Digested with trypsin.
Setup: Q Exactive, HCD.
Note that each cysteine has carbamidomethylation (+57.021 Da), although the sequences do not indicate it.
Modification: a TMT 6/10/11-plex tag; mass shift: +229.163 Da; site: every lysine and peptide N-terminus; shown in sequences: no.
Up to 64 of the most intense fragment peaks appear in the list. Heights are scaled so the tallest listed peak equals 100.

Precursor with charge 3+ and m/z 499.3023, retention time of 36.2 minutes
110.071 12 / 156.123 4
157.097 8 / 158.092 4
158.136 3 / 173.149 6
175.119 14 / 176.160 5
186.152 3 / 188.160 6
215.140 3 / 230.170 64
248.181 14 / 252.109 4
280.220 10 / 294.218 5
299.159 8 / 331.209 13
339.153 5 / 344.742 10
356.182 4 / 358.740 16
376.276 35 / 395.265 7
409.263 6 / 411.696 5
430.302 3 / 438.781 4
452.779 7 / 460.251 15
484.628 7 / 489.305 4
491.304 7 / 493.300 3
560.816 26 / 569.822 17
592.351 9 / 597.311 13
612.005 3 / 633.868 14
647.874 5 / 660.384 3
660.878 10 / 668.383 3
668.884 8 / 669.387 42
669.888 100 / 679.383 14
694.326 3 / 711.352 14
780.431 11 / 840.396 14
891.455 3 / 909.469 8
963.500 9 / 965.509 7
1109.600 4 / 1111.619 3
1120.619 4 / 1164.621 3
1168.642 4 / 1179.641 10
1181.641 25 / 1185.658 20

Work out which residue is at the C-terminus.
K = lysine.

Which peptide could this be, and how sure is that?
KETSTDK (99%)

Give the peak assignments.
  376.276 y1
  491.304 y2
  592.351 y3
  679.383 y4
  780.431 y5
  909.469 y6
  294.218 b1^2
  358.740 b2^2
  409.263 b3^2
  452.779 b4^2
  1120.619 b6
  560.816 b6^2
  891.455 y6-18
  493.300 p-18^3
  230.170 cleaved tag